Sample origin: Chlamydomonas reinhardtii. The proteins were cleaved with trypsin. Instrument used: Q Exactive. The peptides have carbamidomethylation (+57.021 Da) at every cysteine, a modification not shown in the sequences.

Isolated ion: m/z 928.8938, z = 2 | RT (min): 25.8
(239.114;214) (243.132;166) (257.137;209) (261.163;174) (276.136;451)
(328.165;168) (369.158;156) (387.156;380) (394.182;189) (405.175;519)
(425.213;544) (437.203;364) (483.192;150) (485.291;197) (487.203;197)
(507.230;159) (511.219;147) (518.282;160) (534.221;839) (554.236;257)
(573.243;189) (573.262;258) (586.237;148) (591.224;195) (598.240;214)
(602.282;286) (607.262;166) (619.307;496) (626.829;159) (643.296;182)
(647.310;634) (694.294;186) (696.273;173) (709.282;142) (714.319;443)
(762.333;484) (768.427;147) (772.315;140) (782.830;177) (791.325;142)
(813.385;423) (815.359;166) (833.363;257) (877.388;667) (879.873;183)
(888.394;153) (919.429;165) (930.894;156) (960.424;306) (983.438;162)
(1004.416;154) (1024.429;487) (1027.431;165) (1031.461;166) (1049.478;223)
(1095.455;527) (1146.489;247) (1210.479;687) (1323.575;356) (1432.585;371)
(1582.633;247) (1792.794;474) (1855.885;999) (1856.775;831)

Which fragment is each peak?
y3 +ATH at 328.165; y4 +P at 425.213; y6 +AM[Oxidation] at 643.296; y7 +A at 714.319; y8 +Y at 877.388; y9 +M[Oxidation] at 1024.429; y10 +A at 1095.455; y11 +D at 1210.479; y12 +L at 1323.575; y14 2+ +EE at 791.325; b2 +FQ at 276.136; b3 +E at 405.175; b4 +E at 534.221; b5 +L at 647.310; b6 +D at 762.333; b7 +A at 833.363; b12 at 1432.585; y2-H2O at 239.114; y5-H2O at 554.236; y9-CH4SO at 960.424; y10-CH4SO at 1031.461; y11-CH4SO at 1146.489; b7-H2O at 815.359; b14-H2O at 1582.633; a5 at 619.307; internal EELD at 487.203

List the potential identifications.
FQEELDAM[Oxidation]YAAM[Oxidation]PATH (0.99)

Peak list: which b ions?
b2, b3, b4, b5, b6, b7 and b12.

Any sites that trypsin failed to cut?
Zero.

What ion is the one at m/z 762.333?
The signal at m/z 762.333 is annotated b6: the first 6 residues (FQEELD), charge 1+.